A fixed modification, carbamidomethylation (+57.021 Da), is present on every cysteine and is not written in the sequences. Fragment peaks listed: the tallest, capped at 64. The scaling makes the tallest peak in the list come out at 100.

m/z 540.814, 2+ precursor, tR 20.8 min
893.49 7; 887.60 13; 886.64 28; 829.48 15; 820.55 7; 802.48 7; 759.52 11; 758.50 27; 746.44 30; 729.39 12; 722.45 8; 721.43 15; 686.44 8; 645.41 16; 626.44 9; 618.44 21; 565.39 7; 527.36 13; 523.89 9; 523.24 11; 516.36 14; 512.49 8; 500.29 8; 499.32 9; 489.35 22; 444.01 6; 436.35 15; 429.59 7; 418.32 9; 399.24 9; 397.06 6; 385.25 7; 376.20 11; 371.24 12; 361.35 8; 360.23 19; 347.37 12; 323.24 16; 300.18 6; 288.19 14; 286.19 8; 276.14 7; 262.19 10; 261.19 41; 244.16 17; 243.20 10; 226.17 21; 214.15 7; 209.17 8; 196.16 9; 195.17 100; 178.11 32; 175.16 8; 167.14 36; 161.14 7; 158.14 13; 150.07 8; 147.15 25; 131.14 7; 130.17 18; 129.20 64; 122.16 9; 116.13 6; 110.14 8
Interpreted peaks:
m/z 147.15: y1 +K
m/z 261.19: y2 +N
m/z 360.23: y3 +V
m/z 516.36: y5 +GV
m/z 645.41: y6 +E
m/z 758.50: y7 +I
m/z 886.64: y8 +K
m/z 444.01: y8^2
m/z 512.49: y9^2 +H
m/z 195.17: b2 +GH
m/z 323.24: b3 +K
m/z 436.35: b4 +I
m/z 565.39: b5 +E
m/z 721.43: b7 +GV
m/z 820.55: b8 +V
m/z 129.20: y1-H2O
m/z 243.20: y2-H2O
m/z 244.16: y2-NH3
m/z 499.32: y5-NH3
m/z 418.32: b4-H2O
m/z 802.48: b8-H2O
m/z 167.14: a2
m/z 110.14: imm(H)
m/z 722.45: b7+i
m/z 759.52: y7+i
m/z 887.60: y8+i
Best candidate: GHKIEGVVNK
ID confidence: firm
Modified residues: none
Calculated monoisotopic mass: 1079.6087 Da
Explained intensity: 55%
Bonds covered: 8 of 9
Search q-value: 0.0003
From protein: Voltage-dependent anion-selective channel (25N14.5, Q586M2)
Species: Trypanosoma brucei
Observed mass: 1079.613 Da
Order not fixed by the main ion series: G6-V7

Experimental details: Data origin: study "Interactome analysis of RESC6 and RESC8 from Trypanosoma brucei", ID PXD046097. Derived from Trypanosoma brucei. Recorded for this sample: strain: procyclic form 29-13; material: mitochondrial extract; extract: streptavidin pulldown of biotinylated proteins; genotype: RESC6-TurboID, RESC14 RNAi. enzyme=trypsin. Spectra from Orbitrap Fusion Lumos, fragmentation method HCD. Fragment tolerance: 0.5 m/z.